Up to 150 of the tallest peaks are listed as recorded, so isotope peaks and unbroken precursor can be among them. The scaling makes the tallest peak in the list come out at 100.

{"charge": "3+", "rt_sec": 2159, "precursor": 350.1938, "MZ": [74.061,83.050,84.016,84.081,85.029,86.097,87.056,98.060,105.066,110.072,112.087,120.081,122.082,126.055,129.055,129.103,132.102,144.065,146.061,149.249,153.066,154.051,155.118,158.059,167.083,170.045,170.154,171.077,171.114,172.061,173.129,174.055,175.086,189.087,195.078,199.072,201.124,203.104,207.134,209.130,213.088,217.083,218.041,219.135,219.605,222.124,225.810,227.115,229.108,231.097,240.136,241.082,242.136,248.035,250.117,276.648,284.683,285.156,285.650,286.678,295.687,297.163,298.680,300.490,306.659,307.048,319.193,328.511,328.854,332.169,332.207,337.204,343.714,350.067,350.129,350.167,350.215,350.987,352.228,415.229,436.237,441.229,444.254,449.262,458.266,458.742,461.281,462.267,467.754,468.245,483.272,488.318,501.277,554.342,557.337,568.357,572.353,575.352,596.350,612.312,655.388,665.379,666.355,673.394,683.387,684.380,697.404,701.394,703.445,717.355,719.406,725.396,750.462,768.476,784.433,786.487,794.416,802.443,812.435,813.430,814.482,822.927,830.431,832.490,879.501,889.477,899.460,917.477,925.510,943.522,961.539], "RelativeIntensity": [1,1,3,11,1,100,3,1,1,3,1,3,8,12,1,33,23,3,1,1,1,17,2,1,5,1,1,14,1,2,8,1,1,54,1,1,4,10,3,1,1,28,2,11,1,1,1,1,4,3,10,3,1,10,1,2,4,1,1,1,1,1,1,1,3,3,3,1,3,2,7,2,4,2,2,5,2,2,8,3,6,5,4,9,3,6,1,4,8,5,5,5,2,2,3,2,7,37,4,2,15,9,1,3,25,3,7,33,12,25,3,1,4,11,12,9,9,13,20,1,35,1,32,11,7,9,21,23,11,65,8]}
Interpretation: SEEKSRLSI
Reliability: very high
Calculated mass: 1047.5560 Da
Mass error: +3.4 ppm
Intensity explained: 55%
Cleavages seen: 8 of 8
Protein match: Prolyl 3-hydroxylase OGFOD1 (OGFOD1, Q8N543)
Protein positions: 225-233
Observed mass: 1047.560 Da
Labelled peaks:
imm L/I 86.10
y8-H2O 943.52
a2 189.09
y5 575.35
y7-H2O 814.48
b7 830.43
b2 217.08
b6 717.36
b8 917.48
y1 132.10
b8-H2O 899.46
b7-H2O 812.44
a7 802.44
y6 703.45
y2 219.14
imm K-NH3 84.08
y7 832.49
a8 889.48
y8 961.54
y6^2+ 352.23
y4 488.32
y2-H2O 201.12
internal-SRLS 444.25
y6-NH3^2+ 343.71
y5-H2O 557.34
internal-EKSR 501.28
b2-H2O 199.07
imm R-NH3 112.09

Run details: Source organism: Homo sapiens. Sample details: extract: MHC class I immunoprecipitated peptides. The peptides under study were measured in the absence of a protease digestion step. Analysis was carried out on orbitrap.